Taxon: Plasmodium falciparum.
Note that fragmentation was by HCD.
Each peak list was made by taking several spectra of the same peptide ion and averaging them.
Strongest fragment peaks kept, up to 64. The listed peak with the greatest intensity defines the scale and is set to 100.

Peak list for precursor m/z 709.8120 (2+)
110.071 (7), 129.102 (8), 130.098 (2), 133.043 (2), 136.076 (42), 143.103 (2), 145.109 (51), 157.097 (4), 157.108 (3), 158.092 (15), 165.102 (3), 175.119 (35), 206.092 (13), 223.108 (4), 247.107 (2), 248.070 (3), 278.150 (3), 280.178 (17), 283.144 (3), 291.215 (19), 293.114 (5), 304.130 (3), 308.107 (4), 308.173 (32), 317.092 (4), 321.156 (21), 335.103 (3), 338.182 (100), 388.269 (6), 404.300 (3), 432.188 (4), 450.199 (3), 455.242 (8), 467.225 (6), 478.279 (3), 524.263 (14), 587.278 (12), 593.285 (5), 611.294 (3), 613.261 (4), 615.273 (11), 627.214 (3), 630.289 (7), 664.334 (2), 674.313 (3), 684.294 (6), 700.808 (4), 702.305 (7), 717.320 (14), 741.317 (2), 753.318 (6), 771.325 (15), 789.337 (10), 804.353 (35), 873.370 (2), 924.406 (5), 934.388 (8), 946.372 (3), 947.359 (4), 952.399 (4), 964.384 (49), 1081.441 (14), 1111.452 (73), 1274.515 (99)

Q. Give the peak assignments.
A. y1 +R (175.119), y2 +Y (338.182), y3 +E (467.225), y4 +Y (630.289), y5 +S (717.320), y6 +S (804.353), y7 +C[Carbamidomethyl] (964.384), y8 +F (1111.452), b1 +[iTRAQ4plex]-Y (308.173), b2 +F (455.242), b3 +C[Carbamidomethyl] (615.273), b4 +S (702.305), b5 +S (789.337), b6 +Y (952.399), b7 +E (1081.441), y1-H2O (157.108), y1-NH3 (158.092), y2-NH3 (321.156), y3-NH3 (450.199), y4-NH3 (613.261), y7-H2O (946.372), y7-NH3 (947.359), b4-H2O (684.294), b5-H2O (771.325), b6-H2O (934.388), a1 (280.178), a3 (587.278), a4 (674.313), a6 (924.406), precursor-H2O++ (700.808), int. C[Carbamidomethyl]S (248.070), int. YE (293.114), int. FC[Carbamidomethyl] (308.107), int. C[Carbamidomethyl]SS-H2O (317.092), int. C[Carbamidomethyl]SS (335.103), imm C(cam) (133.043), imm Y (136.076), intact tag (145.109)

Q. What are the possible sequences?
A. [iTRAQ4plex]-YFC[Carbamidomethyl]SSYEYR
Match confidence: 0.99

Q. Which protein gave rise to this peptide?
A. P-type sodium-transporting ATPase4 (ATP4, A0A143ZZK9), residues 1055 to 1063.

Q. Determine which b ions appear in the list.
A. b1, b2, b3, b4, b5, b6 and b7.

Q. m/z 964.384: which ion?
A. Identity of m/z 964.384: y7 - the last 7 residues (CSSYEYR), charge 1+.

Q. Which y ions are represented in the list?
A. y1, y2, y3, y4, y5, y6, y7 and y8.